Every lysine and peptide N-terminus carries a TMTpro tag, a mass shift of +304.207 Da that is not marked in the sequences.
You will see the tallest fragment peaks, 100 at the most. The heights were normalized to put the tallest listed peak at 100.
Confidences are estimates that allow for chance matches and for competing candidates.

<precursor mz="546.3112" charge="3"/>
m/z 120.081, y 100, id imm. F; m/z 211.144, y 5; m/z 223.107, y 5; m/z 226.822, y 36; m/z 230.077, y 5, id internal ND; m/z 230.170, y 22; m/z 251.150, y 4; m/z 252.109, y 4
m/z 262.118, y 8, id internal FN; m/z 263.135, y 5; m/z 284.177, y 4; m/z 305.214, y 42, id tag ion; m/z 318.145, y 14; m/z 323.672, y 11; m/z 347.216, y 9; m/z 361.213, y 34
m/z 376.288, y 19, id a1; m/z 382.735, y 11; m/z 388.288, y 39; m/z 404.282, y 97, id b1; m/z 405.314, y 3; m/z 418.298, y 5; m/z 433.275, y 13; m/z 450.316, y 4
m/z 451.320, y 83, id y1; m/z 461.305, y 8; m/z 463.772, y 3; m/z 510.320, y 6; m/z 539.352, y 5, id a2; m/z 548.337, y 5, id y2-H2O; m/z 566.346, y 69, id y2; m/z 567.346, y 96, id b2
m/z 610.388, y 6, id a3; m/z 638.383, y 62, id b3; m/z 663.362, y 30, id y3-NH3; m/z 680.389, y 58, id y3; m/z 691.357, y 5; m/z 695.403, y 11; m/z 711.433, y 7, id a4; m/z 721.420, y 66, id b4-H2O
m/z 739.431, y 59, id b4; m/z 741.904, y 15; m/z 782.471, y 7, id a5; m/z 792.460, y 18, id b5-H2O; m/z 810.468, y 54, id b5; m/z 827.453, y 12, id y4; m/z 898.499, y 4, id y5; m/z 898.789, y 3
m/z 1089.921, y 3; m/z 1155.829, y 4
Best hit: VYATAFNDK (prob. 99%)
Neutral mass: 1635.912 Da
Residues the ladder does not order: none

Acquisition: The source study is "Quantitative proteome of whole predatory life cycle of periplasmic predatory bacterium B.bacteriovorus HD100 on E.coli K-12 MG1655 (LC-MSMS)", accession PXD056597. The sample was taken from Bdellovibrio bacteriovorus HD100. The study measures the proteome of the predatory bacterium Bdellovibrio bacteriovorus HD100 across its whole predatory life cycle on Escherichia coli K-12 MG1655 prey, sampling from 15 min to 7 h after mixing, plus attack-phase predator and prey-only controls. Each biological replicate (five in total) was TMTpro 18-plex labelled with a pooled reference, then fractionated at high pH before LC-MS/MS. Sample details: strain: HD100 and K-12 MG1655; material: cell pellet; genotype: wild type; medium: Ca/HEPES buffer. The digestion used trypsin. The spectra were recorded on Orbitrap Fusion Lumos.